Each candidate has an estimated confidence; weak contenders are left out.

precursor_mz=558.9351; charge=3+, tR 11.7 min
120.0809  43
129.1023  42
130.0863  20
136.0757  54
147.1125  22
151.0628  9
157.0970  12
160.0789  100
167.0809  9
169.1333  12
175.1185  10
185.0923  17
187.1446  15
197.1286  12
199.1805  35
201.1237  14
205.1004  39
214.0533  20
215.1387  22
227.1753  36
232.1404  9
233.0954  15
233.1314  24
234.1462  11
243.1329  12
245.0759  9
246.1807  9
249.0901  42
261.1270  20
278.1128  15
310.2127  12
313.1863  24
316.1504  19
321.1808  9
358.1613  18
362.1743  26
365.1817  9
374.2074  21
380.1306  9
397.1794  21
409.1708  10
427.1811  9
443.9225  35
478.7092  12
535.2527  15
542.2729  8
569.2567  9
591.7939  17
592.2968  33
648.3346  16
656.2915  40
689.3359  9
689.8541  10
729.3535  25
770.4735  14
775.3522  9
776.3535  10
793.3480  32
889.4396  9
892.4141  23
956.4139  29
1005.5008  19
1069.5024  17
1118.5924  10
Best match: MTM[+15.9949]LLLYHSTM[+15.9949]SSK (confidence 0.50) or M[+15.9949]TMLLLYHSTM[+15.9949]SSK (confidence 0.45)
The fragments leave the site open.
Protein match: Nuclear mitotic apparatus protein 1 (NUMA1, Q14980); Location: 98-111; Measured neutral mass: 1673.783 Da
Peak labels under the best match:
* 136.0757 = Imm-Y
* 129.1023 = y1-H2O
* 656.2915 = y6
* 205.1004 = a2
* 592.2968 = y6-CH4SO
* 793.3480 = y7
* 956.4139 = y8
* 362.1743 = int(TM[+15.9949]L)
* 729.3535 = y7-CH4SO
* 892.4141 = y8-CH4SO
* 147.1125 = y1
* 397.1794 = y7++
* 374.2074 = int(M[+15.9949]LL)
* 130.0863 = y1-NH3
* 1005.5008 = y9-CH4SO
* 591.7939 = y10++
* 1069.5024 = y9
* 648.3346 = y11++
* 233.0954 = b2
* 535.2527 = y9++
* 478.7092 = y8++
* 234.1462 = y2
* 569.2567 = y5
* 380.1306 = b3
* 365.1817 = y7-CH4SO++
* 321.1808 = y3

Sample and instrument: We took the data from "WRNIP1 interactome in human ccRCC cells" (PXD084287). Organism(s): Homo sapiens. Protease: trypsin. The fragmentation method was HCD, and the measurements were made on Q Exactive HF.